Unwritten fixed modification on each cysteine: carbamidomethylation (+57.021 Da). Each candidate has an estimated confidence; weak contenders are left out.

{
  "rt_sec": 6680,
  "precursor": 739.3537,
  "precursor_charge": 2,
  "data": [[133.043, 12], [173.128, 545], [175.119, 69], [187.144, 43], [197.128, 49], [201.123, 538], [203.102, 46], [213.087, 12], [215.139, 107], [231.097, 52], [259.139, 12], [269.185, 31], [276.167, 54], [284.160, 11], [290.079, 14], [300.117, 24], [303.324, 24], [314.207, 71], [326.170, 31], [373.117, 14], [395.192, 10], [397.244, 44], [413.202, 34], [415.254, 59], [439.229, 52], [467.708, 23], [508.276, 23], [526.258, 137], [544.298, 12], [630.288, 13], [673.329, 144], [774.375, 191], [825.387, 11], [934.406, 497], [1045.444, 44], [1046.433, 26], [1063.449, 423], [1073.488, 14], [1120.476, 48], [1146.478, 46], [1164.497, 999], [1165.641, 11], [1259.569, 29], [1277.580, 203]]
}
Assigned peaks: y1 = 175.119 | y2 = 276.167 | y3 = 439.229 | y4 = 526.258 | y5 = 673.329 | y6 = 774.375 | y7 = 934.406 | y7^2 = 467.708 | y8 = 1063.449 | y9 = 1164.497 | y10 = 1277.580 | b2 = 201.123 | b3 = 314.207 | b4 = 415.254 | b5 = 544.298 | y2-NH3 = 259.139 | y8-H2O = 1045.444 | y9-H2O = 1146.478 | y10-H2O = 1259.569 | y10-H2O^2 = 630.288 | b4-H2O = 397.244 | a2 = 173.128 | int. IT-CO = 187.144 | int. IT-H2O = 197.128 | int. TQ(deam)-CO = 203.102 | int. TQ(deam)-H2O = 213.087 | int. IT = 215.139 | int. TQ(deam) = 231.097 | int. Q(deam)C = 290.079 | C(cam) immonium = 133.043
Interpretation: SLITQ(deam)CTFSYTR [secure]
Modified residues: deamidation on Q5
Monoisotopic mass: 1476.6919 Da
Matched intensity: 94%
Cleavages seen: 10 of 11
Observed mass: 1476.693 Da
Order not fixed by the main ion series: S1-L2

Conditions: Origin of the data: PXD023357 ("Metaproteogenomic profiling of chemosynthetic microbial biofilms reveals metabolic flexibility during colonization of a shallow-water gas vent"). Proteins were cut into peptides with trypsin.